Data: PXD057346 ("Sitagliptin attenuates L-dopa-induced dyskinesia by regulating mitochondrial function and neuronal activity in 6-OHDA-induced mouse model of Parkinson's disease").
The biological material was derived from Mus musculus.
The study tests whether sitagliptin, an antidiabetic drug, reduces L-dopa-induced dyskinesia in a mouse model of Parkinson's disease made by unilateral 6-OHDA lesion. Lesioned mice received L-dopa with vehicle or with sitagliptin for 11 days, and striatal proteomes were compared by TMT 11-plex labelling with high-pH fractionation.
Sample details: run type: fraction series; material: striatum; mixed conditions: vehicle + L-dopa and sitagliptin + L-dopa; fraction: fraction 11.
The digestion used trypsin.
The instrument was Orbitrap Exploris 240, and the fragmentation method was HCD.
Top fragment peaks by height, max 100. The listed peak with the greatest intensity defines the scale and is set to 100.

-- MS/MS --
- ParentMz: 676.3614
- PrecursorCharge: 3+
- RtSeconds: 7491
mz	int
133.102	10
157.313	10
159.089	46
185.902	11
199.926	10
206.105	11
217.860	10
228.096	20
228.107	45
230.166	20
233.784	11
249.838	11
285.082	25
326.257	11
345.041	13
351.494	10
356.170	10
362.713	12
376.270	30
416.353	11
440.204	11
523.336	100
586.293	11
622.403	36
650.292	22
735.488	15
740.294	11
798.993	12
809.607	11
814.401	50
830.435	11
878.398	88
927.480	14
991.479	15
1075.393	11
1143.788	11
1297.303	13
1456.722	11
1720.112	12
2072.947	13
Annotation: 159.09 (immonium W), 230.17 (cleaved tag), 376.27 (y1), 523.34 (y2), 586.29 (b4-CH4SO), 622.40 (y3), 650.29 (b4), 735.49 (y4), 814.40 (b6-CH4SO), 878.40 (b6), 927.48 (b7-CH4SO), 991.48 (b7)
Shortlist: {"[TMT6plex]-M[Oxidation]DGTLDIWDLVFK[TMT6plex]": "99%"}
Modified residues: a TMT 6/10/11-plex tag on the N-terminus, oxidation on M1 and a TMT 6/10/11-plex tag on K13 | Chemical formula: C88[13C]8H149N17[15N]2O26S | Explained intensity: 55% | Bonds covered: 7 of 12 | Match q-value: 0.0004 | Source protein: Dynein axonemal intermediate chain 2 (Dnai2, A2AC93) | Measured neutral mass: 2026.062 Da | Order not fixed by the main ion series: M1-T4, L5-D6, W8-D9